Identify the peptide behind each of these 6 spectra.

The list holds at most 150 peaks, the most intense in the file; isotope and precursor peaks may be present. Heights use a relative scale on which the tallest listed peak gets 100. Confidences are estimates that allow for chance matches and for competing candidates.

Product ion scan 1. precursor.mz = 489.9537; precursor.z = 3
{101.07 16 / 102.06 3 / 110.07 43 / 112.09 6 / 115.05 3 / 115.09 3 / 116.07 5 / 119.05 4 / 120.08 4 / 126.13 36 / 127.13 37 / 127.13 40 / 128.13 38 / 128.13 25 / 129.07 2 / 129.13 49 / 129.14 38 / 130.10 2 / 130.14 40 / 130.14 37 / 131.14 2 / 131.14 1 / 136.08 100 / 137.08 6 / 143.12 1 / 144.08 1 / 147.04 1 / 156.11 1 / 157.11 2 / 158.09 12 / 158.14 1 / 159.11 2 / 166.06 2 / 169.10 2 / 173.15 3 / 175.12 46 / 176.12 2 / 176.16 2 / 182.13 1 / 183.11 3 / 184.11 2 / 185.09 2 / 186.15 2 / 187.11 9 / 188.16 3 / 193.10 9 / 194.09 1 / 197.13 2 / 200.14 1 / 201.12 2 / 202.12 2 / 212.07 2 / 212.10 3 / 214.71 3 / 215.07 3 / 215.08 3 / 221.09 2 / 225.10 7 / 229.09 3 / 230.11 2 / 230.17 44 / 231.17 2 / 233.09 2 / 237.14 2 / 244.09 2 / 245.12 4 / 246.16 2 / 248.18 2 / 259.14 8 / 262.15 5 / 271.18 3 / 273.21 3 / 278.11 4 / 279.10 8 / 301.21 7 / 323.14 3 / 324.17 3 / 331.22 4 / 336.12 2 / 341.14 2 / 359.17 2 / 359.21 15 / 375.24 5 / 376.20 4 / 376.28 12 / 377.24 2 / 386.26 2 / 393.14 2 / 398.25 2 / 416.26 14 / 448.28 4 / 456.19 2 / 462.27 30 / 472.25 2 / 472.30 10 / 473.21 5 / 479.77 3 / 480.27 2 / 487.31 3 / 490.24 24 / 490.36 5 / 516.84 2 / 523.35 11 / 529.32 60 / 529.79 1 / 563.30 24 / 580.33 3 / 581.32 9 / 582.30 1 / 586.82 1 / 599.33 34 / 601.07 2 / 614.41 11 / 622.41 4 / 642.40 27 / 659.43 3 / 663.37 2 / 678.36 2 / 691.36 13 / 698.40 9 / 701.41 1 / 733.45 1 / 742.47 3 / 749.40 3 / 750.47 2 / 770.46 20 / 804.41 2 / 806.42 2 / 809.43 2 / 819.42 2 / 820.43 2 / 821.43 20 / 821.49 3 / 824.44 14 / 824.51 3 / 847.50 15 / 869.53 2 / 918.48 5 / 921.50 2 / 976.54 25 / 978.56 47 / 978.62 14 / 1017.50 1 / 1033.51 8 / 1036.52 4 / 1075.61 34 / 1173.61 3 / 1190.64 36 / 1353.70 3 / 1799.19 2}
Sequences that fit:
1. (+229.16)-ELGIQVHSVTR (confidence 99%)
Calculated monoisotopic mass: 1466.8408 Da; Explained intensity: 61%; Bond coverage: 9 of 10; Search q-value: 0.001; Source protein: Probable ATP-dependent RNA helicase DDX27 (DDX27, Q96GQ7); Residues: 269-279; Neutral mass: 1466.839 Da
Peak labels: [(175.12, "y1+ +R"), (375.24, "y3+ +VT"), (462.27, "y4+ +S"), (599.33, "y5+ +H"), (698.40, "y6+ +V"), (359.21, "b1+ +(+229.16)-E"), (472.30, "b2+ +L"), (529.32, "b3+ +G"), (642.40, "b4+ +I"), (770.46, "b5+ +Q"), (869.53, "b6+ +V"), (157.11, "y1-H2O+"), (158.09, "y1-NH3+"), (259.14, "y2-NH3+"), (581.32, "y5-H2O+"), (582.30, "y5-NH3+"), (809.43, "y7-NH3+"), (978.56, "y9-H2O+"), (1075.61, "b8-H2O+"), (331.22, "a1+"), (614.41, "a4+"), (742.47, "a5+"), (159.11, "internal SV-CO"), (169.10, "internal SV-H2O"), (183.11, "internal VT-H2O"), (187.11, "internal SV"), (201.12, "internal VT"), (225.10, "internal HS"), (237.14, "internal VH"), (324.17, "internal VHS"), (101.07, "imm(Q)"), (102.06, "imm(E)"), (110.07, "imm(H)"), (112.09, "imm(R-NH3)"), (230.17, "intact tag"), (126.13, "reporter"), (127.13, "reporter"), (127.13, "reporter"), (128.13, "reporter"), (128.13, "reporter"), (129.13, "reporter"), (129.14, "reporter"), (130.14, "reporter"), (130.14, "reporter"), (131.14, "reporter"), (131.14, "reporter"), (176.12, "y1+ M+1"), (231.17, "intact tag M+1")]

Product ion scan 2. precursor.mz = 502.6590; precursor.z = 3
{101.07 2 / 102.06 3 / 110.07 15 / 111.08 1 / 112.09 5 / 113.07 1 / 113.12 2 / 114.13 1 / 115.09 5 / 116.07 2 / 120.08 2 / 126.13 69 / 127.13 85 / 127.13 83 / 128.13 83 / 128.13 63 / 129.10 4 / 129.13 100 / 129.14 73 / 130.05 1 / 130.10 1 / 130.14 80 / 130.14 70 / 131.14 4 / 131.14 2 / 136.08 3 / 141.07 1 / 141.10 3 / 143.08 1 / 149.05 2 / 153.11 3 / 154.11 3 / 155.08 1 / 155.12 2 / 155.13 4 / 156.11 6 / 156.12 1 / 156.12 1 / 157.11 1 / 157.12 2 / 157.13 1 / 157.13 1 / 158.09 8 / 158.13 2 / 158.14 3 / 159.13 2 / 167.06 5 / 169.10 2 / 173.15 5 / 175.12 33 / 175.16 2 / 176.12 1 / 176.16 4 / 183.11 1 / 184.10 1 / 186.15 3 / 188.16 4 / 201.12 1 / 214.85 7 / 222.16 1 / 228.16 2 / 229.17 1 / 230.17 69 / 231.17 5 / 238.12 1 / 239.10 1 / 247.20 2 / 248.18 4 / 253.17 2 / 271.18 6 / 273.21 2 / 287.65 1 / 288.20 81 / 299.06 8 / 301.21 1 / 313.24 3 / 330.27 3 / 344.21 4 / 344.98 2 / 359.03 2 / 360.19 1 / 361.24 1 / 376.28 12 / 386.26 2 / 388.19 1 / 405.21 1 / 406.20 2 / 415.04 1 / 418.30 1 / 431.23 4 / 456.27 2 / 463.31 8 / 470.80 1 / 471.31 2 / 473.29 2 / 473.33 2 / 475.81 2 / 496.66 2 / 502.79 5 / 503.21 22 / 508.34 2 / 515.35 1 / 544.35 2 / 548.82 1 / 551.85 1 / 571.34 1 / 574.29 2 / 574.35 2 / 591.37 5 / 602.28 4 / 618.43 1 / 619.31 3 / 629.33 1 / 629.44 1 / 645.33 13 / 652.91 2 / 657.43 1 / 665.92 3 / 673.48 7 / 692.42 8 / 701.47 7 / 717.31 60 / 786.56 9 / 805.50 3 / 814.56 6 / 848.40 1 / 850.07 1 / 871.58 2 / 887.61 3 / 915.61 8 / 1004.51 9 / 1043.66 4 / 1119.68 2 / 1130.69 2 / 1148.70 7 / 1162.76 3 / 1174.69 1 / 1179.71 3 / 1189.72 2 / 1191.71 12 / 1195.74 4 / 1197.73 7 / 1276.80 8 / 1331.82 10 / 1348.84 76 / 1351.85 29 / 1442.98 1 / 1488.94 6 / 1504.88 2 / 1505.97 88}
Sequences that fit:
1. (+229.16)-NK(+229.16)LTQSK(+229.16) (confidence 90%)
Calculated monoisotopic mass: 1504.9546 Da; Explained intensity: 61%; Bond coverage: 6 of 6; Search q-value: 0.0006; Neutral mass: 1504.955 Da
Peak labels: [(376.28, "y1+ +K(+229.16)"), (463.31, "y2+ +S"), (591.37, "y3+ +Q"), (692.42, "y4+ +T"), (805.50, "y5+ +L"), (1162.76, "y6+ +K(+229.16)"), (344.21, "b1+ +(+229.16)-N"), (701.47, "b2+ +K(+229.16)"), (814.56, "b3+ +L"), (915.61, "b4+ +T"), (1043.66, "b5+ +Q"), (1130.69, "b6+ +S"), (574.35, "y3-NH3+"), (673.48, "a2+"), (786.56, "a3+"), (887.61, "a4+"), (496.66, "precursor-H2O+++"), (1505.97, "precursor+"), (101.07, "imm(Q)"), (230.17, "intact tag"), (126.13, "reporter"), (127.13, "reporter"), (127.13, "reporter"), (128.13, "reporter"), (128.13, "reporter"), (129.13, "reporter"), (129.14, "reporter"), (130.14, "reporter"), (130.14, "reporter"), (131.14, "reporter"), (131.14, "reporter"), (231.17, "intact tag M+1")]

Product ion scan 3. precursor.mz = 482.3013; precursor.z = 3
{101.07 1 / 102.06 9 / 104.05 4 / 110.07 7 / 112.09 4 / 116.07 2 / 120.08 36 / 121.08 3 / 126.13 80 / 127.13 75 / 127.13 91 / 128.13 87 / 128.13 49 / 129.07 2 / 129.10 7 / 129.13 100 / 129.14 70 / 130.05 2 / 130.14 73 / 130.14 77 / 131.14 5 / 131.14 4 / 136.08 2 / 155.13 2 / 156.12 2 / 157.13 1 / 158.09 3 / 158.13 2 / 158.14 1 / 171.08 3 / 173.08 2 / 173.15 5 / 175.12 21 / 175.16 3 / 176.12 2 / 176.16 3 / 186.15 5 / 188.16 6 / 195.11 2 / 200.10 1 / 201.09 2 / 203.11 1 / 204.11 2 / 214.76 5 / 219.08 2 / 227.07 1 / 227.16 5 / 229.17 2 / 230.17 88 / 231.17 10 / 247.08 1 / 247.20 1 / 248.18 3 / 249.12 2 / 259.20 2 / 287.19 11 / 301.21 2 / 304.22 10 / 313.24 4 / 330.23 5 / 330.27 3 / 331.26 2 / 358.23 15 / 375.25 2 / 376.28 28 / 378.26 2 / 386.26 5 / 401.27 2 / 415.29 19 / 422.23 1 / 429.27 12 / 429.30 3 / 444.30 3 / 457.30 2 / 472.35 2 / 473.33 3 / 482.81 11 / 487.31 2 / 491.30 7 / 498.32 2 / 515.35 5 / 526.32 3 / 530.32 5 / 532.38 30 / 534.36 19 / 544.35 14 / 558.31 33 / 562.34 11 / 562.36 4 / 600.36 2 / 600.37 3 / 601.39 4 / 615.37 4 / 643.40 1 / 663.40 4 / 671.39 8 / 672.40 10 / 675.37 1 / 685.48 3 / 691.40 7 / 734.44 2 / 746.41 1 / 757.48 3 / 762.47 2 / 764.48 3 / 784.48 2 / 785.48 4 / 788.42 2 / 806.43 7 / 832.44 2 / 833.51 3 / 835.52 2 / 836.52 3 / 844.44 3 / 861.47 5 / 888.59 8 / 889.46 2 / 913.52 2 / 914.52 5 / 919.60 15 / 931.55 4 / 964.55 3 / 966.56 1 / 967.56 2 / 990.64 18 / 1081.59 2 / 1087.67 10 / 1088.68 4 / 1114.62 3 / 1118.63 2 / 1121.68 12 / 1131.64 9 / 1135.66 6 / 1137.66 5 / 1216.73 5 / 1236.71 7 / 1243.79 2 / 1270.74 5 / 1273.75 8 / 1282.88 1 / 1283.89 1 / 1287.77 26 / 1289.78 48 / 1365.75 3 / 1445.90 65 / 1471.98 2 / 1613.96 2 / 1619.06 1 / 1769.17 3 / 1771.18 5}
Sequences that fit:
1. (+229.16)-QAELLEK(+229.16)R (confidence 99%)
Calculated monoisotopic mass: 1443.8815 Da; Explained intensity: 60%; Bond coverage: 7 of 7; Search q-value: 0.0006; Neutral mass: 1443.882 Da
Peak labels: [(175.12, "y1+ +R"), (532.38, "y2+ +K(+229.16)"), (444.30, "y5++ +LLE"), (1087.67, "y7+ +AE"), (358.23, "b1+ +(+229.16)-Q"), (429.27, "b2+ +A"), (558.31, "b3+ +E"), (671.39, "b4+ +L"), (784.48, "b5+ +L"), (913.52, "b6+ +E"), (158.09, "y1-NH3+"), (515.35, "y2-NH3+"), (757.48, "y4-NH3+"), (330.23, "a1+"), (401.27, "a2+"), (530.32, "a3+"), (643.40, "a4+"), (101.07, "imm(Q)"), (102.06, "imm(E)"), (112.09, "imm(R-NH3)"), (230.17, "intact tag"), (126.13, "reporter"), (127.13, "reporter"), (127.13, "reporter"), (128.13, "reporter"), (128.13, "reporter"), (129.13, "reporter"), (129.14, "reporter"), (130.14, "reporter"), (130.14, "reporter"), (131.14, "reporter"), (131.14, "reporter"), (176.12, "y1+ M+1"), (231.17, "intact tag M+1"), (1088.68, "y7+ M+1")]

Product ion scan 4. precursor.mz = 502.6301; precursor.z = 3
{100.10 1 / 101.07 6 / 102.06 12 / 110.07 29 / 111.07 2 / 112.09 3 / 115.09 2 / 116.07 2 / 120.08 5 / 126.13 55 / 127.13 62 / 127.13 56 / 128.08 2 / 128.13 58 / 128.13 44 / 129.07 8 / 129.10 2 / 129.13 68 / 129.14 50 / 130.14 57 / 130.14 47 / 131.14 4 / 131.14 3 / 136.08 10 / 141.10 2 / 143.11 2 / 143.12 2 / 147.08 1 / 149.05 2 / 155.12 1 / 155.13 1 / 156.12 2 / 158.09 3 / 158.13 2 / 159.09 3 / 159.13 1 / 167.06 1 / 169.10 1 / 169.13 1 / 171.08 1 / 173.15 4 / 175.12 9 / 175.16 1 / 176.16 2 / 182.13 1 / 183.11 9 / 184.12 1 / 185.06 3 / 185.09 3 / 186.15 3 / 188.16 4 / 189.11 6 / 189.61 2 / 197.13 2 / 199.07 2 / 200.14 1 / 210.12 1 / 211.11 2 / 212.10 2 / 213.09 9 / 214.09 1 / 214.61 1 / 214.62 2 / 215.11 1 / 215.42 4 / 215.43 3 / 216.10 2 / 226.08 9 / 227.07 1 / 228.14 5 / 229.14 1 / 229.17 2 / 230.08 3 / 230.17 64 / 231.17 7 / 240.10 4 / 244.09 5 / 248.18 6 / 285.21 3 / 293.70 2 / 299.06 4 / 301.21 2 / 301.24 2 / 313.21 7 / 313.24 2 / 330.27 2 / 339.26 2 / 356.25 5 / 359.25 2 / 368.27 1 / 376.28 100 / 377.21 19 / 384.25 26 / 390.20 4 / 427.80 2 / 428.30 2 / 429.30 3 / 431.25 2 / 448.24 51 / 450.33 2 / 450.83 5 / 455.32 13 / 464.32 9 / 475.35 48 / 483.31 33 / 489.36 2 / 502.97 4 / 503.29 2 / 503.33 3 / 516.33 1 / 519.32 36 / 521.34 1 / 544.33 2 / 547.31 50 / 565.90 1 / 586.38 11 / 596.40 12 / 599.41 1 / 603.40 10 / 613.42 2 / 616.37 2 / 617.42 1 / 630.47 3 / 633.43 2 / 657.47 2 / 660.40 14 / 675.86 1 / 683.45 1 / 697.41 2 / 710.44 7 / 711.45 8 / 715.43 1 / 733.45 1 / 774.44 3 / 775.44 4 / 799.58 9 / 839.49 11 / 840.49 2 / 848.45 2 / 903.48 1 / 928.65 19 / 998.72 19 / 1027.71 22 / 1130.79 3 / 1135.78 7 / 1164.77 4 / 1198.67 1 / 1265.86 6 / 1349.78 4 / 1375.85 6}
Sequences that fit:
1. (+229.16)-M(+15.99)AVLNEQVK(+229.16) (confidence 99%)
Calculated monoisotopic mass: 1504.8689 Da; Explained intensity: 70%; Bond coverage: 8 of 8; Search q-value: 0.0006; Source protein: Nuclear autoantigenic sperm protein (NASP, P49321); Residues: 618-626; Neutral mass: 1504.868 Da
Peak labels: [(376.28, "y1+ +K(+229.16)"), (475.35, "y2+ +V"), (603.40, "y3+ +Q"), (377.21, "b1+ +(+229.16)-M(+15.99)"), (448.24, "b2+ +A"), (547.31, "b3+ +V"), (660.40, "b4+ +L"), (774.44, "b5+ +N"), (903.48, "b6+ +E"), (359.25, "y1-NH3+"), (586.38, "y3-NH3+"), (384.25, "b2-CH4SO+"), (483.31, "b3-CH4SO+"), (596.40, "b4-CH4SO+"), (710.44, "b5-CH4SO+"), (839.49, "b6-CH4SO+"), (519.32, "a3+"), (101.07, "imm(Q)"), (102.06, "imm(E)"), (230.17, "intact tag"), (126.13, "reporter"), (127.13, "reporter"), (127.13, "reporter"), (128.13, "reporter"), (128.13, "reporter"), (129.13, "reporter"), (129.14, "reporter"), (130.14, "reporter"), (130.14, "reporter"), (131.14, "reporter"), (131.14, "reporter"), (231.17, "intact tag M+1"), (840.49, "b6-CH4SO+ M+1")]

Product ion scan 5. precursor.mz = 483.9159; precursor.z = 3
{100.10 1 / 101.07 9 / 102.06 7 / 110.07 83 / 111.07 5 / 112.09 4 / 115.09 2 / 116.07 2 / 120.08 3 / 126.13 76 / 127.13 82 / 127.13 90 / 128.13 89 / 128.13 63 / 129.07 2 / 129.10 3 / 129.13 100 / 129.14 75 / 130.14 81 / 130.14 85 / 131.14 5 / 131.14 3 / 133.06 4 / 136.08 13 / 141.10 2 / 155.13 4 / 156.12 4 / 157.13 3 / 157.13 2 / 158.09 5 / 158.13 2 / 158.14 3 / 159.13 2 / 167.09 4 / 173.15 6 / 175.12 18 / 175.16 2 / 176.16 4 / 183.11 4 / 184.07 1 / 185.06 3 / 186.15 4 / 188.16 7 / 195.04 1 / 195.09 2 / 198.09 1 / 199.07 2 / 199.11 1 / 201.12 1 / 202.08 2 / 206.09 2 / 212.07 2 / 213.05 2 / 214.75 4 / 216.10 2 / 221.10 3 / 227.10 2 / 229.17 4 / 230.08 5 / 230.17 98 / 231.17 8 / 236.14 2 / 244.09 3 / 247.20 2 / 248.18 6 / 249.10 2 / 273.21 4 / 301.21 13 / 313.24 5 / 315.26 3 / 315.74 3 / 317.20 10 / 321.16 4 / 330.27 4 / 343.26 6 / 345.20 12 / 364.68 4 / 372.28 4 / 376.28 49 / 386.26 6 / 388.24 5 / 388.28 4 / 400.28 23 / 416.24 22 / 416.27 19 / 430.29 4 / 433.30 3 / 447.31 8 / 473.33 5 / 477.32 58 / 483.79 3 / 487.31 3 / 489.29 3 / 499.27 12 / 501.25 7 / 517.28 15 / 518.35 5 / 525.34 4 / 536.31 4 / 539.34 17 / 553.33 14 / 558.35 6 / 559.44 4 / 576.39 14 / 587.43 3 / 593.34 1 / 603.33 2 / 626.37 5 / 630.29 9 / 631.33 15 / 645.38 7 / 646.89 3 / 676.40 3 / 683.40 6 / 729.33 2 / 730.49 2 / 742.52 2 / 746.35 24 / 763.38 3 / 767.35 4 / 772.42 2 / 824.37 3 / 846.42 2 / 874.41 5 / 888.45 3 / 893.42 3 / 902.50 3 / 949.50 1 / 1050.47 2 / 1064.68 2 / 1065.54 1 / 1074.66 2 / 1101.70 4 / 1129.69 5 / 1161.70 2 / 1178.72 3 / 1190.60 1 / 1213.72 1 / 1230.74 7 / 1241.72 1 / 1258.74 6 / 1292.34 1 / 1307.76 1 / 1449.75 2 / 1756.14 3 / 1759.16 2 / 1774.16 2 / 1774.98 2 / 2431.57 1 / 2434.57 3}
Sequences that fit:
1. (+229.16)-AVPEGHEYYR (confidence 99%)
Calculated monoisotopic mass: 1448.7251 Da; Explained intensity: 64%; Bond coverage: 7 of 9; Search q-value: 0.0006; Source protein: Non-receptor tyrosine-protein kinase TYK2 (TYK2, P29597); Residues: 1047-1056; Neutral mass: 1448.726 Da
Peak labels: [(175.12, "y1+ +R"), (501.25, "y3+ +YY"), (630.29, "y4+ +E"), (767.35, "y5+ +H"), (824.37, "y6+ +G"), (1050.47, "y8+ +PE"), (301.21, "b1+ +(+229.16)-A"), (400.28, "b2+ +V"), (626.37, "b4+ +PE"), (683.40, "b5+ +G"), (949.50, "b7+ +HE"), (158.09, "y1-NH3+"), (321.16, "y2-NH3+"), (273.21, "a1+"), (372.28, "a2+"), (102.06, "imm(E)"), (110.07, "imm(H)"), (112.09, "imm(R-NH3)"), (136.08, "imm(Y)"), (230.17, "intact tag"), (126.13, "reporter"), (127.13, "reporter"), (127.13, "reporter"), (128.13, "reporter"), (128.13, "reporter"), (129.13, "reporter"), (129.14, "reporter"), (130.14, "reporter"), (130.14, "reporter"), (131.14, "reporter"), (131.14, "reporter"), (111.07, "imm(H) M+1"), (231.17, "intact tag M+1")]

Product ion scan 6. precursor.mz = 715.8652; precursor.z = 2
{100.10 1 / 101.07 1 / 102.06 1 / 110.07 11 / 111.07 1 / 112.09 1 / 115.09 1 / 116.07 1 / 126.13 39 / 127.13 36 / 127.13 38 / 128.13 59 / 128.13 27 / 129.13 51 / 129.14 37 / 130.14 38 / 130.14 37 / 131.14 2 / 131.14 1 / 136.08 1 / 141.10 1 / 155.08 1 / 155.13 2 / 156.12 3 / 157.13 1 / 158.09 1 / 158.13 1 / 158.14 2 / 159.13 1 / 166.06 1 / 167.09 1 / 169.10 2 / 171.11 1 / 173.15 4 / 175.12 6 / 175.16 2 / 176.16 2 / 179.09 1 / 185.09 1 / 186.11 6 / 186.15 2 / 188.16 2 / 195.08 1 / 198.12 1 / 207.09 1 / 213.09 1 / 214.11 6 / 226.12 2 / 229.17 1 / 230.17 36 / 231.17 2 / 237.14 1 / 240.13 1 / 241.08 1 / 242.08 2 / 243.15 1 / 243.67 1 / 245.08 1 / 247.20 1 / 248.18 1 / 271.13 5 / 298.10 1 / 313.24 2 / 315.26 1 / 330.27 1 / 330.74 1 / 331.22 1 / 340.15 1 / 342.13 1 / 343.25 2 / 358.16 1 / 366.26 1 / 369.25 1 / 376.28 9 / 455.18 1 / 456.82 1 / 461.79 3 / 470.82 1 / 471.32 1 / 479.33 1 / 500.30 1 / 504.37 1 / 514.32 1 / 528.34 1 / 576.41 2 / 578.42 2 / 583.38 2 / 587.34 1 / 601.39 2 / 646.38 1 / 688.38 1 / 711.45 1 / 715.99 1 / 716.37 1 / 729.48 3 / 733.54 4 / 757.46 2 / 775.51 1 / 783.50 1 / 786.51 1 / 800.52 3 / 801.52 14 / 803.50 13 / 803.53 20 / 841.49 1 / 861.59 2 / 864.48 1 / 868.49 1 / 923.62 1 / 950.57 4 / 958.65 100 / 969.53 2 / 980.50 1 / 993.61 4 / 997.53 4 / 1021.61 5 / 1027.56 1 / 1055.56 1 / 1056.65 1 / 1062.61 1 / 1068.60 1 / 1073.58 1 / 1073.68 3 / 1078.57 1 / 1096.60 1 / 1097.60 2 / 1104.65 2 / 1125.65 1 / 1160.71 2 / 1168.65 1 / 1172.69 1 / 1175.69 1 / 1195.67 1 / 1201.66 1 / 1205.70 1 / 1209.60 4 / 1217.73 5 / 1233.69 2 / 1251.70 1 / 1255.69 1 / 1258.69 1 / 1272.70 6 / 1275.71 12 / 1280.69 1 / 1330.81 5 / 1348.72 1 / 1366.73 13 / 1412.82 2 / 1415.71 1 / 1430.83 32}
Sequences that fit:
1. (+229.16)-TK(+229.16)DFAM(+15.99)ED (confidence 90%)
Calculated monoisotopic mass: 1429.7165 Da; Explained intensity: 53%; Bond coverage: 5 of 7; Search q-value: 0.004; Source protein: Protein arginine N-methyltransferase 6 (PRMT6, Q96LA8); Residues: 368-375; Neutral mass: 1429.716 Da
Peak labels: [(331.22, "b1+ +(+229.16)-T"), (803.50, "b3+ +K(+229.16)D"), (950.57, "b4+ +F"), (1021.61, "b5+ +A"), (1168.65, "b6+ +M(+15.99)"), (245.08, "y2-H2O+"), (1104.65, "b6-CH4SO+"), (1233.69, "b7-CH4SO+"), (775.51, "a3+"), (993.61, "a5+"), (102.06, "imm(E)"), (230.17, "intact tag"), (126.13, "reporter"), (127.13, "reporter"), (127.13, "reporter"), (128.13, "reporter"), (128.13, "reporter"), (129.13, "reporter"), (129.14, "reporter"), (130.14, "reporter"), (130.14, "reporter"), (131.14, "reporter"), (131.14, "reporter"), (231.17, "intact tag M+1")]

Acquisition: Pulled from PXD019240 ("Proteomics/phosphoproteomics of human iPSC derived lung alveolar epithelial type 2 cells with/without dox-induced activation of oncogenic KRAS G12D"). Sample: Homo sapiens. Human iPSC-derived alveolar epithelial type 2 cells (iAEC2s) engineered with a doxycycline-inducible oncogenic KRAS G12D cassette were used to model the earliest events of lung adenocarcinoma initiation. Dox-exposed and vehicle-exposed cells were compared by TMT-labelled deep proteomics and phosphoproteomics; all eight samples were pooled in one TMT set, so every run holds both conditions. Protein digestion was performed with trypsin. MS/MS acquired on Q Exactive HF-X. Note that fragments of known charge are reported as if singly charged.